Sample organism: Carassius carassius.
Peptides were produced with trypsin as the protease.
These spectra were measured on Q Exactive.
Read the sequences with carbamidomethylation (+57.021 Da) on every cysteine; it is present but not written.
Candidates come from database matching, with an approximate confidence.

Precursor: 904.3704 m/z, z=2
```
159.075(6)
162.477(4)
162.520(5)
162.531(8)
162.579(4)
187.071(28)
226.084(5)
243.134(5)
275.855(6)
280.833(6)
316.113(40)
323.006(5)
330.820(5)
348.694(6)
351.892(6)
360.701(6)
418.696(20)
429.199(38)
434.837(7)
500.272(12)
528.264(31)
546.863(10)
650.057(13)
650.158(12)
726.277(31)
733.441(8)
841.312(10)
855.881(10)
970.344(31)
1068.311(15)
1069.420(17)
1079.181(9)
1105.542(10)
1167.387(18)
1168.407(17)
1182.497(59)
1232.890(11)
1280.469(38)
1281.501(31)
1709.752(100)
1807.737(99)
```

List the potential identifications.
GEELVLVEDHDRDS[Phospho]D
P(correct): 99%

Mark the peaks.
159.08: a2 | 187.07: b2 | 243.13: EL internal | 316.11: b3 | 429.20: b4 | 500.27: a5 | 528.26: b5 | 726.28: y6-98 | 841.31: y7-98 | 970.34: y8-98 | 1068.31: y8 | 1069.42: y9-98 | 1167.39: y9 | 1182.50: y10-98 | 1280.47: y10 | 1807.74: precursor

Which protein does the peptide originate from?
Caveolae-associated protein 1b (cavin1b, A0A6P6JEM1, Carassius auratus), residues 442 to 456 (shared; other genes: 1).

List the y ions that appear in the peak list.
y8, y9 and y10.

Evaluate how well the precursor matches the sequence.
Calculation gives m/z 904.3727, hence an error of -2.6 ppm.